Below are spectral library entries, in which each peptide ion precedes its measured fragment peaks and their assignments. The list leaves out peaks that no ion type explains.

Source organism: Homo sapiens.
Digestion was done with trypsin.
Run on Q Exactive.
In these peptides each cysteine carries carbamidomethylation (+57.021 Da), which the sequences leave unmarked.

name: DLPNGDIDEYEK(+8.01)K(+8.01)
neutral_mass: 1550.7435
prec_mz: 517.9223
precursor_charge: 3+
mz_values: [201.123,137.116,212.103,291.236,384.153,155.127,136.076,229.118,827.414,1112.550,583.339,1226.594,940.495,712.389,287.099,184.110,269.125,402.267]
intensity_values: [100,25,13,13,10,9,9,9,8,7,6,6,5,5,4,4,4,4]
ion: ["a2","y1-H2O","PN internal","y2","PNGD internal","y1","immonium Y","b2","y6","y9","y4","y10","y7","y5","NGD internal","PN-CO internal","PNG internal","y3-H2O"]
Est. probability: 99%

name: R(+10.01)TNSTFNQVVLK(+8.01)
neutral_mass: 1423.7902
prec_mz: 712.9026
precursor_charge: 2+
mz_values: [268.211,155.127,137.117,480.233,959.453,120.081,1058.528,1129.602,1030.527,717.357,831.400,1157.593,570.288,367.281,250.201,416.206,471.720]
intensity_values: [100,78,56,41,40,28,28,18,17,16,15,14,14,13,13,12,12]
ion: ["y2","y1","y1-H2O","b8++","b8","immonium F","b9","a10","a9","b6","b7","b10","b5","y3","y2-H2O","b7++","b8-NH3++"]
Est. probability: 99%

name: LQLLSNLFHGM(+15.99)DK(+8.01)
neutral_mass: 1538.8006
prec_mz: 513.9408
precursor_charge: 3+
mz_values: [242.151,120.081,611.268,137.116,474.212,225.124,315.166,155.127,306.141,410.212,758.343,536.756,270.152]
intensity_values: [100,61,54,51,50,45,44,39,37,33,31,25,21]
ion: ["b2","immonium F","y5","y1-H2O","y4","b2-NH3","LSN internal","y1","y5++","y4-CH4SO","y6","y9++","y2"]
Est. probability: 99%